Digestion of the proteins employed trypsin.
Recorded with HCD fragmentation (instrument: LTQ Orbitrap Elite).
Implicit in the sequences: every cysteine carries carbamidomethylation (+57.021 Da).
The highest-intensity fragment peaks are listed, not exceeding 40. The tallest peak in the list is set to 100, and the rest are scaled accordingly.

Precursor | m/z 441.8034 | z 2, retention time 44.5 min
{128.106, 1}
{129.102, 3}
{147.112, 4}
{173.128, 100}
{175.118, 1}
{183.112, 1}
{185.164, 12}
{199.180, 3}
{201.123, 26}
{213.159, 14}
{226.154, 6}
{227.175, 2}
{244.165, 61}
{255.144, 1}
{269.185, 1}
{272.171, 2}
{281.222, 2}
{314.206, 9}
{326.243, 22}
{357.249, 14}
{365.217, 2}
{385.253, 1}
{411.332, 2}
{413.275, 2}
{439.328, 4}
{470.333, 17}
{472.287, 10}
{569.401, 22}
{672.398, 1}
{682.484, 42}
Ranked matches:
#1 SLLVILPK [99%]
Chemical formula: C43H79N9O10; Monoisotopic mass: 881.5950 Da; Explained intensity: 94%; Bonds covered: 6 of 7; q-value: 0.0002; Observed mass: 881.592 Da; Order not fixed by the main ion series: S1-L2
Ion assignments: y1-H2O (129.102), y1 (147.112), a2 (173.128), b2-H2O (183.112), internal-LV-CO (185.164), internal-LL-CO (199.180), b2 (201.123), internal-LV (213.159), y2-H2O (226.154), internal-LL (227.175), y2 (244.165), b3 (314.206), internal-LLV (326.243), y3 (357.249), b4 (413.275), internal-LLVI (439.328), y4 (470.333), y5 (569.401), y6 (682.484)